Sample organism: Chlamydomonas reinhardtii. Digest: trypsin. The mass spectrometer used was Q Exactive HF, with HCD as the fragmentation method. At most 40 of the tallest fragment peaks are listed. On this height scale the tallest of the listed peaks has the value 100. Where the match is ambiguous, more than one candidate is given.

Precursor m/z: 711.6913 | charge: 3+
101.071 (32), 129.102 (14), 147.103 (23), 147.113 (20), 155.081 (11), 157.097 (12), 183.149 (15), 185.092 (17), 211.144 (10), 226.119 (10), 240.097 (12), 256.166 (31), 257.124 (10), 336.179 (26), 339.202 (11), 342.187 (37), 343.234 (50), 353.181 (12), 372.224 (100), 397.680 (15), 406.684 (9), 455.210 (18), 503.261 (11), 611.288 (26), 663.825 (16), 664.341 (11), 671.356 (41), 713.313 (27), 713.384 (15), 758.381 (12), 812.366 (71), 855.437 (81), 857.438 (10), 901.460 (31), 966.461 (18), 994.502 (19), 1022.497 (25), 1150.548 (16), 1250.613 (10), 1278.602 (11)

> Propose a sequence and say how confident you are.
RGQPGDGSGPLQQPSPAMPGAK
Confidence in the match: 99%

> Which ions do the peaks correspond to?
{"y1": 147.113, "y4": 372.224, "y5": 503.261, "y7": 671.356, "y7²⁺": 336.179, "y8": 758.381, "y9": 855.437, "b3": 342.187, "b6": 611.288, "b9": 812.366, "b9²⁺": 406.684, "b10²⁺": 455.210, "b11": 1022.497, "b12": 1150.548, "b13": 1278.602, "y1-H2O": 129.102, "y10-NH3": 966.461, "b9-H2O²⁺": 397.680, "a11": 994.502, "a13": 1250.613, "internal PG": 155.081, "internal PS-CO": 157.097, "internal PL-CO": 183.149, "internal PS": 185.092, "internal PL": 211.144, "internal QP": 226.119, "internal QQ": 257.124, "internal PLQ": 339.202, "internal PSPA": 353.181, "Q immonium": 101.071}